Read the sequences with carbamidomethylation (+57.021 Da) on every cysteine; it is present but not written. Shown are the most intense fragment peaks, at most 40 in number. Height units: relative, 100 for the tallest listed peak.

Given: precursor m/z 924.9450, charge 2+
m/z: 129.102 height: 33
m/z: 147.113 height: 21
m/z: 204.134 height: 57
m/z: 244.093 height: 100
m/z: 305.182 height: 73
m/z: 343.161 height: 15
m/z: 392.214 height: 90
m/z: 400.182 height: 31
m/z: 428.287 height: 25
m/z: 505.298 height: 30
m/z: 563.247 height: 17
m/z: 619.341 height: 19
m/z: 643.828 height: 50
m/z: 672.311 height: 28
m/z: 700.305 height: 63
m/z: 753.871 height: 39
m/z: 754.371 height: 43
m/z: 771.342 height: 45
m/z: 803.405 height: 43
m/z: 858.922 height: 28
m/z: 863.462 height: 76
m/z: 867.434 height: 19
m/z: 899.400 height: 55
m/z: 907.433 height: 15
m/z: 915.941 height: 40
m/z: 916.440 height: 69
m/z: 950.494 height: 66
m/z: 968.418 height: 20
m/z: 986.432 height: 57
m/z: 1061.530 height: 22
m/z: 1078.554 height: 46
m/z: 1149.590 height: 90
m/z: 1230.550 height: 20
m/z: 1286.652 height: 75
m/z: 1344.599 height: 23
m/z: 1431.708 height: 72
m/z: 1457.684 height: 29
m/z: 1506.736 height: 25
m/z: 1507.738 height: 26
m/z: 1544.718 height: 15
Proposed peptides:
1. DQVGYHAQSPFNLSTGK [0.99]
PTMs: none | Formula: C81H121N23O27 | Precursor mass error: -2.6 ppm | Intensity explained: 98% | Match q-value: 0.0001 | Order not fixed by the main ion series: P10-F11
Fragment assignments:
  147.113 y1
  204.134 y2
  305.182 y3
  392.214 y4
  505.298 y5
  619.341 y6
  863.462 y8
  950.494 y9
  1078.554 y10
  1149.590 y11
  1286.652 y12
  643.828 y12 2+
  1506.736 y14
  753.871 y14 2+
  803.405 y15 2+
  867.434 y16 2+
  244.093 b2
  343.161 b3
  400.182 b4
  563.247 b5
  700.305 b6
  771.342 b7
  899.400 b8
  986.432 b9
  1230.550 b11
  1344.599 b12
  1457.684 b13
  1544.718 b14
  129.102 y1-H2O
  1061.530 y10-NH3
  1431.708 y13-H2O
  858.922 y16-NH3 2+
  968.418 b9-H2O
  672.311 a6
  915.941 prec-H2O 2+
  916.440 prec-NH3 2+
  754.371 y14 2+ M+1
  1507.738 y14 M+1

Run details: Species: Synechocystis sp. PCC 6803 substr. GT-I. Experimental condition: strain: PCC 6803 substrain GT-I; material: cells; medium: BG-11; setting: turbidostat photobioreactor, artificial day-night light regime, 7% CO2. Digest: trypsin. Spectra were acquired by HCD fragmentation; the instrument was Q Exactive HF.